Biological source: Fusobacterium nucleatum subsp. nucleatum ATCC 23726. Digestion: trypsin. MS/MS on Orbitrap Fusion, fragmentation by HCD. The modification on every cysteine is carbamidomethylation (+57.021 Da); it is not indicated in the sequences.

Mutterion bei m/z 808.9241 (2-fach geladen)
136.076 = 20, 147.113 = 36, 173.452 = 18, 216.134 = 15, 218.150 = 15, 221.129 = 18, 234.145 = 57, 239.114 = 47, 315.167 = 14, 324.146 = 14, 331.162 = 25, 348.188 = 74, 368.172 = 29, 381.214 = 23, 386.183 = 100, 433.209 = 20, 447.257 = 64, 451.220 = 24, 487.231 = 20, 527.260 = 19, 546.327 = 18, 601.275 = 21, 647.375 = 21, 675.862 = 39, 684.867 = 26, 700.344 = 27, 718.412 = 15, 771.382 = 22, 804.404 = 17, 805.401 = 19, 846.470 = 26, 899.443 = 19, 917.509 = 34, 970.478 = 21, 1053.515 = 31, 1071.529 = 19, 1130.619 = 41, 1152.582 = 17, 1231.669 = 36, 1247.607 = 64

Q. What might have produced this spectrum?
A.
1. TFHTGGVAGAATVVNSK (near certain, 99%)

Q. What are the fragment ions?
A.
| m/z | ion |
|---|---|
| 147.113 | y(1)+ |
| 216.134 | y(2)-H2O+ |
| 221.129 | a(2)+ |
| 234.145 | y(2)+ |
| 239.114 | int(HT) |
| 315.167 | int(TGGV) |
| 331.162 | y(3)-NH3+ |
| 348.188 | y(3)+ |
| 368.172 | b(3)-H2O+ |
| 386.183 | b(3)+ |
| 447.257 | y(4)+ |
| 487.231 | b(4)+ |
| 527.260 | b(12)-H2O++ |
| 546.327 | y(5)+ |
| 601.275 | b(6)+ |
| 647.375 | y(6)+ |
| 675.862 | y(15)-H2O++ |
| 684.867 | y(15)++ |
| 700.344 | b(7)+ |
| 718.412 | y(7)+ |
| 771.382 | b(8)+ |
| 846.470 | y(9)+ |
| 899.443 | b(10)+ |
| 917.509 | y(10)+ |
| 970.478 | b(11)+ |
| 1053.515 | b(12)-H2O+ |
| 1071.529 | b(12)+ |
| 1130.619 | y(13)+ |
| 1152.582 | b(13)-H2O+ |
| 1231.669 | y(14)+ |

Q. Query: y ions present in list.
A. y1, y2, y3, y4, y5, y6, y7, y9, y10, y13, y14 and y15.

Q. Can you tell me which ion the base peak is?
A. Ion: b(3)+. m/z: 386.183. Corresponds to the first 3 residues (TFH), charge 1+.

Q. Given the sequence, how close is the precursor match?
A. The m/z should be 808.9232 in theory, so the error is +1.1 ppm.

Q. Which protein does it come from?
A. DNA-directed RNA polymerase subunit beta' (rpoC, Q8RHI7), residues 892 to 908.